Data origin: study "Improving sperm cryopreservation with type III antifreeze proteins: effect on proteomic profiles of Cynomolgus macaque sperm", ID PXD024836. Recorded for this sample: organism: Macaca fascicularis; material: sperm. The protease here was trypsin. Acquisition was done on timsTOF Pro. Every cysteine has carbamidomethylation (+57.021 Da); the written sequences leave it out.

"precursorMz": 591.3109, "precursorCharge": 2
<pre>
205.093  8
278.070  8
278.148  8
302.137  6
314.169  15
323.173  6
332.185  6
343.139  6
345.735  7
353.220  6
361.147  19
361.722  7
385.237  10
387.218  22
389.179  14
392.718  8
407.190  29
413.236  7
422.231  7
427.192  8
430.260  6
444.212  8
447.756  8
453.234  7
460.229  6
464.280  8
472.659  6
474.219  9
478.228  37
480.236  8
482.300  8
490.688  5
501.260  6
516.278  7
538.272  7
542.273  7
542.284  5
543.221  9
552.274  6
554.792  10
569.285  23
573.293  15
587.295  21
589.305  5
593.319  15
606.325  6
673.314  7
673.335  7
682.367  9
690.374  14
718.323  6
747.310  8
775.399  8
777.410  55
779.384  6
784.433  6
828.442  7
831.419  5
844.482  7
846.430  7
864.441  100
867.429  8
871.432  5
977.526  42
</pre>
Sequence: GFLSSVIAEMK (very strong, 99%)
Modified residues: none
Calculated monoisotopic mass: 1180.6162 Da
Precursor error: -7.6 ppm
Matched intensity: 48%
Order not fixed by the main ion series: G1-F2, V6-I7, M10-K11
Assigned peaks: 278.148 = y2 | 407.190 = y3 | 478.228 = y4 | 690.374 = y6 | 777.410 = y7 | 864.441 = y8 | 977.526 = y9 | 205.093 = b2 | 389.179 = y3-H2O | 846.430 = y8-H2O | 573.293 = b6-H2O | 314.169 = IAE internal | 387.218 = LSSV internal | 413.236 = VIAE internal